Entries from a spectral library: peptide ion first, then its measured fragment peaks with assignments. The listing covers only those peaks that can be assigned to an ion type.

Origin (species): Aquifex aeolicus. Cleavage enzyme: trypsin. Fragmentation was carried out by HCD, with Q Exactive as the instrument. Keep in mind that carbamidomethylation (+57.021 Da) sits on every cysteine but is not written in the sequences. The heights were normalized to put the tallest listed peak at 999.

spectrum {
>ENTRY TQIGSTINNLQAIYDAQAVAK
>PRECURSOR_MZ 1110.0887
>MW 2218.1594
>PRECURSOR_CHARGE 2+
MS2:
218.150 <241> = y2
230.113 <999> = b2
317.218 <134> = y3
343.198 <204> = b3
359.192 <66> = internal IGST
388.257 <217> = y4
400.219 <140> = b4
469.240 <81> = b5-H2O
470.234 <54> = internal NNLQ
487.253 <66> = b5
516.313 <112> = y5
570.286 <165> = b6-H2O
587.349 <327> = y6
683.363 <152> = b7-H2O
701.381 <92> = b7
702.380 <324> = y7
865.440 <729> = y8
912.453 <88> = b9-NH3
978.527 <434> = y9
995.535 <64> = y19²⁺
1024.547 <50> = b10-H2O
1042.548 <106> = b10
1049.564 <638> = y10
1160.599 <164> = y11-NH3
1177.620 <591> = y11
1290.703 <331> = y12
1337.695 <73> = b13-NH3
1404.743 <247> = y13
1501.764 <78> = y14-NH3
1502.762 <99> = y14-NH3 iso1
1518.793 <692> = y14
1631.859 <243> = y15
1732.938 <163> = y16
1819.954 <132> = y17
1876.990 <271> = y18
}
Confidence: almost certain

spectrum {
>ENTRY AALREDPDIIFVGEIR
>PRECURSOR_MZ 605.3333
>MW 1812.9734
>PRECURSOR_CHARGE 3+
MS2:
175.119 <205> = y1
256.165 <475> = b3
288.204 <202> = y2
474.267 <352> = y4
541.312 <164> = b5
573.332 <528> = y5
656.335 <238> = b6
693.354 <369> = y12-NH3²⁺
720.402 <822> = y6
833.487 <214> = y7
868.416 <999> = b8
953.503 <158> = a9
981.505 <688> = b9
1094.587 <232> = b10
}
Confidence: almost certain